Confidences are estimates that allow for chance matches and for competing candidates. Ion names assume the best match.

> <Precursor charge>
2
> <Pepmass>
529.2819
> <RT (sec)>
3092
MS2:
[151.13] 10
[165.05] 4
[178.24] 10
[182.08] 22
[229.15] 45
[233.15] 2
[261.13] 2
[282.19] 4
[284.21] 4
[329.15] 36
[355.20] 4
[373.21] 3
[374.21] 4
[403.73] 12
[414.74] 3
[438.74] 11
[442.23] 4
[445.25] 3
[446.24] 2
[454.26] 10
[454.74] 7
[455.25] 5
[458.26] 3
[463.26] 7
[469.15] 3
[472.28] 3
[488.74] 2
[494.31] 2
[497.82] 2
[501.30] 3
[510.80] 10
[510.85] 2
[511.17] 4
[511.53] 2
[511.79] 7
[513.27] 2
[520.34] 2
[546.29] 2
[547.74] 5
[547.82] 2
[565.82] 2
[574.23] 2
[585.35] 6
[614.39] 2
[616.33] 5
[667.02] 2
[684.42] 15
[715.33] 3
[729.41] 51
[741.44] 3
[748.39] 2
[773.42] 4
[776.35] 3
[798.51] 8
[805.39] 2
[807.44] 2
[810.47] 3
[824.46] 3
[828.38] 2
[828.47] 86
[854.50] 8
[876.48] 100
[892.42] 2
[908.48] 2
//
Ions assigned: 182.08 -> y1; 329.15 -> y2; 442.23 -> y3; 513.27 -> y4; 715.33 -> y6; 458.26 -> b4; 616.33 -> b6; 729.41 -> b7; 876.48 -> b8; 438.74 -> b8(2+)
Sequence: KTLDSALFY
Confidence: 99%
PTMs: none
Monoisotopic mass: 1056.5492 Da
Backbone bonds with an ion: 6 of 8
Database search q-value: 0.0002
Source protein: Ubiquitin carboxyl-terminal hydrolase 24 (USP24, Q9UPU5)
Protein positions: 2244-2252
Taxon: Homo sapiens

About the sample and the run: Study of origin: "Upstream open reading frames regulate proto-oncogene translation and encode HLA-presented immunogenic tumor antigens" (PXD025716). The analysed material came from Homo sapiens. Recorded for this sample: material: CD34-enriched hematopoietic progenitor cells from mobilized blood; clinical group: benign (no hematological malignancy); extract: HLA class I peptides (W6/32 immunoaffinity); method: nano-LC-MS/MS, Orbitrap Fusion Lumos, CID, positive. There was no protease digestion in this experiment. The fragments were produced by CID.